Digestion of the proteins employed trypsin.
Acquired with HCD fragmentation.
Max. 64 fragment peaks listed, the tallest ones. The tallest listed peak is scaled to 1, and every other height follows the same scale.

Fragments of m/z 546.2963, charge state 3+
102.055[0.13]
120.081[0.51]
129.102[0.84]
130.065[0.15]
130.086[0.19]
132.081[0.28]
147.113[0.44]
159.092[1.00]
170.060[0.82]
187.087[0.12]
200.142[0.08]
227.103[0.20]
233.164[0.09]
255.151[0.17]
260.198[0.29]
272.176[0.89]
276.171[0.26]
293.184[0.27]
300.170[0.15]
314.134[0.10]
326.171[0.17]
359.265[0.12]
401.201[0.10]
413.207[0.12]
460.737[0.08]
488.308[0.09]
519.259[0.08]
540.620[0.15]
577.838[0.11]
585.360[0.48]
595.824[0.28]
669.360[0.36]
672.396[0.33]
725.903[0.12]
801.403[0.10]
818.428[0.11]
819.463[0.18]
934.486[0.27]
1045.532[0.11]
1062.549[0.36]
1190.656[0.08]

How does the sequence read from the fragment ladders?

The precursor has m/z 546.2963 and charge 3+, which gives a neutral mass of 1635.867 Da.

The y ladder begins at 19.018 (water plus a proton) and is read from the C-terminus:
y1 147.113: +128.095 = K
y2 260.198: +113.085 = L/I
y3 359.265: +99.067 = V
y4 488.308: +129.043 = E
y5 585.360: +97.052 = P
y6 672.396: +87.036 = S
y7 819.463: +147.067 = F
y8 934.486: +115.023 = D
y9 1062.549: +128.063 = Q
y10 1190.656: +128.107 = K
MH+ minus the last y ion: 446.22 = a gap that this step does not resolve

With a proton (1.007) as the starting point, the b ladder from the N-terminus reads:
b2 300.170: +299.163 = a mass that would fit L/I + W
b? 818.428: +518.258 = a gap that this step does not resolve

Joining the ladders at b 300.170 and y 1190.656: 147.06 = F

From these steps alone: [gap 299.163]FKQDFSPEVLK. Read L as L or I.

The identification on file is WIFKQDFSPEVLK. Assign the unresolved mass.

- WI: calculated 299.163, observed 299.163
Peptide mass: 1635.866 Da (calculated).

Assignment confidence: 0.99
Ions assigned:
147.113 → y1
260.198 → y2
359.265 → y3
488.308 → y4
585.360 → y5
293.184 → y5²⁺
672.396 → y6
819.463 → y7
934.486 → y8
1062.549 → y9
1190.656 → y10
595.824 → y10²⁺
669.360 → y11²⁺
725.903 → y12²⁺
300.170 → b2
818.428 → b6
129.102 → y1-H2O
130.086 → y1-NH3
1045.532 → y9-NH3
801.403 → b6-NH3
401.201 → b6-NH3²⁺
272.176 → a2
540.620 → parent-NH3³⁺
227.103 → int. PE
276.171 → int. FK
314.134 → int. SPE
326.171 → int. PEV
413.207 → int. SPEV
519.259 → int. FKQD
102.055 → Imm-E
120.081 → Imm-F
159.092 → Imm-W